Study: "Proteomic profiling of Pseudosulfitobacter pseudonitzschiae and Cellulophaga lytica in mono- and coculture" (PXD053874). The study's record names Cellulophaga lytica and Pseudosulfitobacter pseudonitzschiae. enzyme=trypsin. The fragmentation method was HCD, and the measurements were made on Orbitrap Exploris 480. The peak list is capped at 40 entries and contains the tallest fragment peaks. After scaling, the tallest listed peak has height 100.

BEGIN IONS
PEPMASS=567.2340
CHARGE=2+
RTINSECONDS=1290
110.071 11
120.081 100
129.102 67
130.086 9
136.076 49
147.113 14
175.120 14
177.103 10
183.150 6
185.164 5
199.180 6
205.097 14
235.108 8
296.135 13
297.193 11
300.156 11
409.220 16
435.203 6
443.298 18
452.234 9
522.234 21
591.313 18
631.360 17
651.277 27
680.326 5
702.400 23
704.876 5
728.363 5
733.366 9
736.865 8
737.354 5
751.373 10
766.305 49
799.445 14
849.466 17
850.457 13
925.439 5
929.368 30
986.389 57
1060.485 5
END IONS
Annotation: 175.120 y1, 435.203 y3, 522.234 y4, 651.277 y5, 766.305 y6, 929.368 y7, 986.389 y8, 205.097 b2, 177.103 a2, 120.081 Imm-F, 136.076 Imm-Y
Possible sequences:
1. FGYDESMER (99%)
Mods: none
Formula: C48H68N12O18S
Theoretical neutral mass: 1132.4495 Da
Intensity explained: 51%
Bond coverage: 7 of 8
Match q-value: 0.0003
Source protein: Aconitate hydratase A (Celly_0466, F0R9H9)
Precursor neutral mass: 1132.453 Da
Termini: one end was not made by the enzyme
Order taken from the database: M7-E8